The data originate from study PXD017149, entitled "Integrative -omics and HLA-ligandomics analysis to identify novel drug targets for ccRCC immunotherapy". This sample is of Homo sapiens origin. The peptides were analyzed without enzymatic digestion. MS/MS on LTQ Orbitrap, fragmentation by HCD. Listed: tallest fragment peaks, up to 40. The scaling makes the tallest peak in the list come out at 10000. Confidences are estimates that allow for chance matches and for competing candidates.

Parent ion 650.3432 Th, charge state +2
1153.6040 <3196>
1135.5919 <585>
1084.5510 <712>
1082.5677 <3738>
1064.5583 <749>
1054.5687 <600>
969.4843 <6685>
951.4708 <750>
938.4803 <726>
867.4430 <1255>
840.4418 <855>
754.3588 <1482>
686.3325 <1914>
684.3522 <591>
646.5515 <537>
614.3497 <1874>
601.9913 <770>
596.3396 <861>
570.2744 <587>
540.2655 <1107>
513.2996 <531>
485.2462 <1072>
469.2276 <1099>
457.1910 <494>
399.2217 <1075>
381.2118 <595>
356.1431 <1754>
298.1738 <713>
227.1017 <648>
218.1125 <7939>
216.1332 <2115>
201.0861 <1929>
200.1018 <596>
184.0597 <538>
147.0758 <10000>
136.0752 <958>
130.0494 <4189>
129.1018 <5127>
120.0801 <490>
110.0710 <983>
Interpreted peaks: 147.0758 y1 | 218.1125 y2 | 686.3325 y6 | 1084.5510 y10 | 216.1332 b2 | 513.2996 b5 | 614.3497 b6 | 840.4418 b8 | 969.4843 b9 | 485.2462 b9++ | 1082.5677 b10 | 1153.6040 b11 | 130.0494 y1-NH3 | 200.1018 y2-H2O | 201.0861 y2-NH3 | 596.3396 b6-H2O | 951.4708 b9-H2O | 1064.5583 b10-H2O | 1135.5919 b11-H2O | 1054.5687 a10 | 227.1017 int. PE | 298.1738 int. PVT | 356.1431 int. PEE | 399.2217 int. PVTT | 457.1910 int. TPEE | 469.2276 int. PEEI | 540.2655 int. PEEIA
Sequences that fit:
1) SKPVTTPEEIAQ 99%
Mods: none; Molecular formula: C56H94N14O21; Theoretical neutral mass: 1298.6718 Da; Intensity explained: 80%; Bond coverage: 7 of 11; Organism: Homo sapiens; Order not fixed by the main ion series: S1-K2, P3-T5, P7-E8